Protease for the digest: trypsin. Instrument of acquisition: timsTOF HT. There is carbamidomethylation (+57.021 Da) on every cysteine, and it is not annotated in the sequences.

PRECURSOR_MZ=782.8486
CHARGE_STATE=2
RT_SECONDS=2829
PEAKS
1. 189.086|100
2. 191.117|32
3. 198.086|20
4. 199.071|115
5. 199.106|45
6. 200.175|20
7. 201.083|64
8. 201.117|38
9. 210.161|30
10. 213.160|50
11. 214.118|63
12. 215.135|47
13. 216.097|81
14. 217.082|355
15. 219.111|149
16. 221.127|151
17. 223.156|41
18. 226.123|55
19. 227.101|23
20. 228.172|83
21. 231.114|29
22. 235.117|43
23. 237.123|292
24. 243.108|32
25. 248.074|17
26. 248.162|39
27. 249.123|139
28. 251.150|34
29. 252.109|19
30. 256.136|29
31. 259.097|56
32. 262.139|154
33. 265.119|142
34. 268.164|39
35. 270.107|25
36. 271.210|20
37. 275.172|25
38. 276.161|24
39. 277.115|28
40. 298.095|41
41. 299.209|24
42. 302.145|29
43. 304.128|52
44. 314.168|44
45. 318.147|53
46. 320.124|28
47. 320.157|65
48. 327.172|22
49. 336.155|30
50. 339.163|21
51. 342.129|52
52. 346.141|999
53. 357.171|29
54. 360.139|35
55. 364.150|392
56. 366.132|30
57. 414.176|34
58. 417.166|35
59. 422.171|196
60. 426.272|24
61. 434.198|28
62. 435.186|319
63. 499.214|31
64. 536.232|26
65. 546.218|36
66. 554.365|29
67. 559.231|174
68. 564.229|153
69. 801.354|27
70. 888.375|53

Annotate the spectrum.
189.086 (a2), 191.117 (internal FA-CO), 199.071 (b2-H2O), 217.082 (b2), 219.111 (internal FA), 221.127 (internal TF-CO), 223.156 (internal LH-CO), 231.114 (internal TF-H2O), 249.123 (internal TF), 251.150 (internal LH), 262.139 (y2), 298.095 (internal HC), 314.168 (internal AEL), 320.157 (internal TFA), 336.155 (a3), 346.141 (b3-H2O), 364.150 (b3), 422.171 (y3), 435.186 (b4), 536.232 (a5), 546.218 (b5-H2O), 559.231 (y4), 564.229 (b5), 801.354 (y6), 888.375 (y7)

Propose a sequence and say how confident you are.
1. DTFAELSELHCDK (confident, 99%)